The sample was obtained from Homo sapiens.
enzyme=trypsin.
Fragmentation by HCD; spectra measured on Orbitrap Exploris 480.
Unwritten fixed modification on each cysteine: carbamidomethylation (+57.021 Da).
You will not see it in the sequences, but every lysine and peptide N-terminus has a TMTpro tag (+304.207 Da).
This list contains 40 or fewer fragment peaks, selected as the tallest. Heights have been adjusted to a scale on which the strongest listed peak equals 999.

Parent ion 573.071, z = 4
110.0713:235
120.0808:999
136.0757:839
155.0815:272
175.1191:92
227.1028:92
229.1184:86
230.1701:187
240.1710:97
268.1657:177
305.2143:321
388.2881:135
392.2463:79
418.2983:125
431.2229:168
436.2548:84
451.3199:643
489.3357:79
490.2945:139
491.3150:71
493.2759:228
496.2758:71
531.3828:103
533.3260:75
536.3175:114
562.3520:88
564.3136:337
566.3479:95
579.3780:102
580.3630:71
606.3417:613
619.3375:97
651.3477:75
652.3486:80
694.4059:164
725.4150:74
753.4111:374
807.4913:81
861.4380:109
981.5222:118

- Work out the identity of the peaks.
  451.3199 y1 +K
579.3780 y2 +Q
694.4059 y3 +D
807.4913 y4 +L
392.2463 b1 +S
491.3150 b2 +V
606.3417 b3 +D
753.4111 b4 +F
981.5222 b6 +LD
562.3520 y2-NH3
725.4150 a4
155.0815 int PG
229.1184 int LD
268.1657 int PGI
496.2758 int PGILD
120.0808 Imm-F
136.0757 Imm-Y
305.2143 intact tag

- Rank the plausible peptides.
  {"SVDFLDAYPGILDQK": "99%"}

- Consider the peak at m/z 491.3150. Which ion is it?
  m/z 491.3150 is b2: the first 2 residues (SV), charge 1+.